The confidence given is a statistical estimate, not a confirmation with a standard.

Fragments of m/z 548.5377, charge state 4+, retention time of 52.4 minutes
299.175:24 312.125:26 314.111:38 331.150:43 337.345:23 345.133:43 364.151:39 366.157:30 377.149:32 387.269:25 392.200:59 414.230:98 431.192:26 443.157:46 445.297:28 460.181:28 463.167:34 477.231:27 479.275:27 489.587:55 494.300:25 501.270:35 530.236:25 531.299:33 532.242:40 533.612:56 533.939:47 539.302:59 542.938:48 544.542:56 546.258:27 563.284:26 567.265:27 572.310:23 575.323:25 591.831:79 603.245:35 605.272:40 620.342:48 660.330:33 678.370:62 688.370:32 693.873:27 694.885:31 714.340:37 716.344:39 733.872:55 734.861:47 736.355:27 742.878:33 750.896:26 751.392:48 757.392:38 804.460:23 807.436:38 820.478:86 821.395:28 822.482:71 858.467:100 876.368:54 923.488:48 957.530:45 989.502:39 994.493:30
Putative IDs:
- VNN(+0.98)FTLNFGPQHPAAHGVLR at M+1, 0.50
- VNNFTLN(+0.98)FGPQHPAAHGVLR at M+1, 0.25
- VN(+0.98)N(+0.98)FTLNFGPQHPAAHGVLR, 0.05
Protein's organism: Chlamydomonas reinhardtii
Precursor neutral mass: 2190.122 Da (M+1 peak)
Assignments (first sequence):
- 820.478: y_8+
- 591.831: y_11++
- 751.392: y_14++ isotope
- 620.342: y_12++
- 957.530: y_9+
- 807.436: y_15++
- 479.275: y_9++
- 693.873: y_13++
- 312.125: b_3-NH3+
- 750.896: y_14++
- 387.269: y_3+
- 572.310: y_16+++

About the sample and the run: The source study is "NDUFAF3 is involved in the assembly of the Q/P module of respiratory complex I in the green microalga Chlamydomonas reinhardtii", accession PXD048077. Species: Chlamydomonas reinhardtii. Sample conditions: material: purified mitochondria; extract: immunoprecipitation eluate. Protease: trypsin. Run on Q Exactive.